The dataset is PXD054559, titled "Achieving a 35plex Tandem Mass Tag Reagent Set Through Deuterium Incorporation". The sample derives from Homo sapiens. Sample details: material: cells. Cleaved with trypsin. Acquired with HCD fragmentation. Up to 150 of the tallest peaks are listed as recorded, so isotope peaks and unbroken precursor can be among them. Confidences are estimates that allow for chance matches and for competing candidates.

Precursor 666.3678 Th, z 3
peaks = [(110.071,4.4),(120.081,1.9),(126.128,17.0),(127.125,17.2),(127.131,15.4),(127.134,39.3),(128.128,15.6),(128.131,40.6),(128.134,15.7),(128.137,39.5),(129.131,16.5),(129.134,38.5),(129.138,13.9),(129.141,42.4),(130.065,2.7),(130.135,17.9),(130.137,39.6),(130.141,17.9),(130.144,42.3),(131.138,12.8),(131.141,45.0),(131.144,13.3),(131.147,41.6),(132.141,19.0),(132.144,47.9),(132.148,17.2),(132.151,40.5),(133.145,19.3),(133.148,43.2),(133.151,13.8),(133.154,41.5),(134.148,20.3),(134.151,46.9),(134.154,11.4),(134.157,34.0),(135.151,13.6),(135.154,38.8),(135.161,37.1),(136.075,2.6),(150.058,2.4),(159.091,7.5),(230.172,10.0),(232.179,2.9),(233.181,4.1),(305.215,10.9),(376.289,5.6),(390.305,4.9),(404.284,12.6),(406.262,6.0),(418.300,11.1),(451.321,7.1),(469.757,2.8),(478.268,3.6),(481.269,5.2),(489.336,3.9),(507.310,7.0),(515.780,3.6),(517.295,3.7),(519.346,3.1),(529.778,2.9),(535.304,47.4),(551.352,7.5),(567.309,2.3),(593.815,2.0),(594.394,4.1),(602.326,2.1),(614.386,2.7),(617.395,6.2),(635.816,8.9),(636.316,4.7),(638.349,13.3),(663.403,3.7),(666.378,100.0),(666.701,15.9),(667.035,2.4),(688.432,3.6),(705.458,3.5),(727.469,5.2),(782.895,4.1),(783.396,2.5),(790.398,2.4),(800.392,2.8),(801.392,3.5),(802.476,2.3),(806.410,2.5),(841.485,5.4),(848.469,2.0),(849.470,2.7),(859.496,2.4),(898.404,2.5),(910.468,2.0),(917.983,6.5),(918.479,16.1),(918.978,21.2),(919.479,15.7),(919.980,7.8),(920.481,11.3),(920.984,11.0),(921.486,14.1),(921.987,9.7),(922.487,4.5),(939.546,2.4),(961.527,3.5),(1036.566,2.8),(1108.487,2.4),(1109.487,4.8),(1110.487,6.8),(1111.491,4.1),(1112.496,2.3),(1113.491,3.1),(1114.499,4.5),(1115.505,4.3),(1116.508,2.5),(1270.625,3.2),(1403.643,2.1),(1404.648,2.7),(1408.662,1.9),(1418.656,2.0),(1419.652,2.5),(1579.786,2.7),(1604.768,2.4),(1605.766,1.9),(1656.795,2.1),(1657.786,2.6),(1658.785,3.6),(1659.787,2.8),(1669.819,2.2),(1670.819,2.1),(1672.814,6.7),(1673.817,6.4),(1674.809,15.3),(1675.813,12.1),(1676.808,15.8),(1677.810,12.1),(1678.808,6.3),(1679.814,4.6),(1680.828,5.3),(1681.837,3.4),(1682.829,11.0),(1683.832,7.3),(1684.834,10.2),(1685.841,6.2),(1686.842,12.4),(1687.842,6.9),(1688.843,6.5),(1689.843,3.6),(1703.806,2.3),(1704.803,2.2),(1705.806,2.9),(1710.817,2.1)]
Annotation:
* 451.321 = y(1) +K(+304.21)
* 614.386 = y(2) +Y
* 727.469 = y(3) +L
* 961.527 = y(5) +PD(+21.98)
* 481.269 = y(5)(2+)
* 1579.786 = y(11)
* 790.398 = y(11)(2+)
* 418.300 = b(1) +(+304.21)-I
* 519.346 = b(2) +T
* 663.403 = b(4) +SG
* 1036.566 = b(7) +PFE
* 1270.625 = b(9) +PD(+21.98)
* 390.305 = a(1)
* 120.081 = imm(F)
* 136.075 = imm(Y)
* 305.215 = whole tag
* 126.128 = reporter ion
* 127.125 = reporter ion
* 127.131 = reporter ion
* 127.134 = reporter ion
* 128.128 = reporter ion
* 128.131 = reporter ion
* 128.134 = reporter ion
* 128.137 = reporter ion
* 129.131 = reporter ion
* 129.134 = reporter ion
* 129.138 = reporter ion
* 129.141 = reporter ion
* 130.135 = reporter ion
* 130.137 = reporter ion
* 130.141 = reporter ion
* 130.144 = reporter ion
* 131.138 = reporter ion
* 131.141 = reporter ion
* 131.144 = reporter ion
* 131.147 = reporter ion
* 132.141 = reporter ion
* 132.144 = reporter ion
* 132.148 = reporter ion
* 132.151 = reporter ion
* 133.145 = reporter ion
* 133.148 = reporter ion
* 133.151 = reporter ion
* 133.154 = reporter ion
* 134.148 = reporter ion
* 134.151 = reporter ion
* 134.154 = reporter ion
* 134.157 = reporter ion
* 135.151 = reporter ion
* 135.154 = reporter ion
* 135.161 = reporter ion
Assignment: (+304.21)-ITSGPFEPDLYK(+304.21) with a sodium ion in place of a proton (+21.982 Da); the site is not settled (prob. 0.40)